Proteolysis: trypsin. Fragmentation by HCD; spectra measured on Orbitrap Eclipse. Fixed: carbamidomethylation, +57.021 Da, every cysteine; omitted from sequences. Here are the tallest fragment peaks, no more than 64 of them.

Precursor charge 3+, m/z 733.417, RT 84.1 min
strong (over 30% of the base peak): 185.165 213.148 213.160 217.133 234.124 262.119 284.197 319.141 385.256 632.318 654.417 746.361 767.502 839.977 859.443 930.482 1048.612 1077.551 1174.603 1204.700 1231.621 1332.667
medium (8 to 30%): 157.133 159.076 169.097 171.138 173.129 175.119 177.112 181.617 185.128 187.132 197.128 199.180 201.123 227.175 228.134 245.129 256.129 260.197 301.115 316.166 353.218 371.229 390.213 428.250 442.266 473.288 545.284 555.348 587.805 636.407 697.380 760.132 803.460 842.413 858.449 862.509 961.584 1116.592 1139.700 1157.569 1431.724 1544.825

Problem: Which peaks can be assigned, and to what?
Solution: y1 175.119; y3 385.256; y4 545.284; y5 632.318; y6 746.361; y7 859.443; y8 930.482; y9 1077.551; y10 1174.603; y10^2 587.805; y11 1231.621; y12 1332.667; y14 1544.825; b2 213.160; b3 284.197; b4 371.229; b5 428.250; b7 654.417; b8 767.502; y7-NH3 842.413; y10-NH3 1157.569; b4-H2O 353.218; b7-H2O 636.407; a2 185.165; int. LA-CO 157.133; int. AS 159.076; int. VT-CO 173.129; int. LA 185.128; int. LL-CO 199.180; int. VT 201.123; int. PF-CO 217.133; int. LL 227.175; int. LN 228.134; int. PF 245.129; int. TGP 256.129; int. PFA 316.166

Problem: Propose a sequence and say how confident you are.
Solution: VLASGLLLVTGPFALNSCPLR
Confidence: 0.99

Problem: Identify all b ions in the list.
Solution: b2, b3, b4, b5, b7 and b8.